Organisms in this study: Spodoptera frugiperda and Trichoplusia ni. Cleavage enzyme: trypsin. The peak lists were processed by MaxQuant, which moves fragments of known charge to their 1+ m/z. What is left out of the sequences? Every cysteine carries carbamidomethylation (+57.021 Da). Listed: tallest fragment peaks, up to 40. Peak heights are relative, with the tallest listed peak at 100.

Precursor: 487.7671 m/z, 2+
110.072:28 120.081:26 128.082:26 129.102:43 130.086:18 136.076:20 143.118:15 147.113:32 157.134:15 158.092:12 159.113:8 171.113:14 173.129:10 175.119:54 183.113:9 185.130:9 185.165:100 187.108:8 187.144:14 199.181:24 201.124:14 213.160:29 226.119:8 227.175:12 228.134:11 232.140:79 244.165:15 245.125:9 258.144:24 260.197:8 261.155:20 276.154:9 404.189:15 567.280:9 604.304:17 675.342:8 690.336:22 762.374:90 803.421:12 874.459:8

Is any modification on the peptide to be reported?
Yes, it carries deamidation on N8.

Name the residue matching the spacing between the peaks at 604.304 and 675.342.
A gap of 71.038 fits alanine (A), residue mass 71.037.

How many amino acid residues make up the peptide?
Residues: 10.

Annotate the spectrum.
175.119: y1 +R, 232.140: y2 +G, 404.189: y4 +GN[Deamidated], 604.304: y6 +SL, 675.342: y7 +A, 762.374: y8 +S, 213.160: b2 +VI, 158.092: y1-NH3, 185.165: a2, 143.118: int. LG-CO, 171.113: int. LG, 173.129: int. IS-CO, 183.113: int. IS-H2O, 201.124: int. IS, 258.144: int. SLG

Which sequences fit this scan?
VISASLGN[Deamidated]GR
How sure: confident, 99%